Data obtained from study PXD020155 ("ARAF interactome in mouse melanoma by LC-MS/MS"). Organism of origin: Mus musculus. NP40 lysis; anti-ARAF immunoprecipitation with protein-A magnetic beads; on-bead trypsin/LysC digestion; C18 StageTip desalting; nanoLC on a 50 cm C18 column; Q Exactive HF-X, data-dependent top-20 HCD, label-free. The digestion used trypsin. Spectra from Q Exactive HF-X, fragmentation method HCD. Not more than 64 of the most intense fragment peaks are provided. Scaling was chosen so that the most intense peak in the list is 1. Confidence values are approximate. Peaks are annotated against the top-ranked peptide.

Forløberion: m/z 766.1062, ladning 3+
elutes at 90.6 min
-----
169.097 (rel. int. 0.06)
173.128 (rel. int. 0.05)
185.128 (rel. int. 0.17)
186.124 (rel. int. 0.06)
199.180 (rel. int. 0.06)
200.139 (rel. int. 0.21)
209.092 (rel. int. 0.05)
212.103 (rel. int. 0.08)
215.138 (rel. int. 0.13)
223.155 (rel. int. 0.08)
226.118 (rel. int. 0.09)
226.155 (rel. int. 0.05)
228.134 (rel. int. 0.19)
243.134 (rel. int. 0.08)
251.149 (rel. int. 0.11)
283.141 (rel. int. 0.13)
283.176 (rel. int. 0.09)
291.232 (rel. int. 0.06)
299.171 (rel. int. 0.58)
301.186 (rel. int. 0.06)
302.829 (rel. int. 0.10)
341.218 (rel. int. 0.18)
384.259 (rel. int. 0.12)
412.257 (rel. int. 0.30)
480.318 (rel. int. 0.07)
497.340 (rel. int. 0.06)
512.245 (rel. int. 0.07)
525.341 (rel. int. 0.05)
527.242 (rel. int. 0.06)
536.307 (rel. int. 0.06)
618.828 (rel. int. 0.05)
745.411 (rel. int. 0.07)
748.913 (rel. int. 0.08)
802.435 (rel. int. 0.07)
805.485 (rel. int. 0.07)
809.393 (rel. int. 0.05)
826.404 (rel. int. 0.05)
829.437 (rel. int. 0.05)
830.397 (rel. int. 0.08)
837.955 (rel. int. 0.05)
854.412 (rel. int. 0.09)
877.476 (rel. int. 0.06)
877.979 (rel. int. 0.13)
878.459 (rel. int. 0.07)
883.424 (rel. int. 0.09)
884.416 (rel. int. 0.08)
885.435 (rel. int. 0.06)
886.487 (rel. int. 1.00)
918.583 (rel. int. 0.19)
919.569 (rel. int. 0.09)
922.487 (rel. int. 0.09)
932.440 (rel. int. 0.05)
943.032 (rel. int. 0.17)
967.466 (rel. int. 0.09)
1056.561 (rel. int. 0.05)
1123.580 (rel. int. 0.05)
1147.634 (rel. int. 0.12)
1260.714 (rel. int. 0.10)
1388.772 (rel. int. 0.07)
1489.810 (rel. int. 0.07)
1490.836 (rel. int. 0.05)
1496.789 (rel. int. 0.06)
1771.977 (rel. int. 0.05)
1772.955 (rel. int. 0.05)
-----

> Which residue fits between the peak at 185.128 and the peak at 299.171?
Gap 114.043: asparagine (N), residue mass 114.043.

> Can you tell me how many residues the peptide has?
Residue count: 20.

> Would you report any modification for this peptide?
No, none to report.

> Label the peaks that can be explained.
y4 = 536.31, y6 +RI = 805.49, y7 +I = 918.58, y9 +ND = 1147.63, y10 +I = 1260.71, y11 +Q = 1388.77, y12 +T = 1489.81, y12++ = 745.41, y13++ +N = 802.44, y14++ +A = 837.96, y15 +P = 1771.98, y15++ = 886.49, y16++ +L = 943.03, b2 +AI = 185.13, b3 +N = 299.17, b4 +L = 412.26, b5 +L = 525.34, y14-NH3++ = 829.44, y15-H2O++ = 877.48, y15-NH3++ = 877.98, a4 = 384.26, a5 = 497.34, internal PA = 169.10, internal IN-CO = 200.14, internal LE-CO = 215.14, internal IN = 228.13, internal LE = 243.13, internal PAN = 283.14, internal INL = 341.22, internal PANTQ = 512.25

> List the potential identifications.
#1 AINLLPANTQINDIRIFLEK (confidence 99%)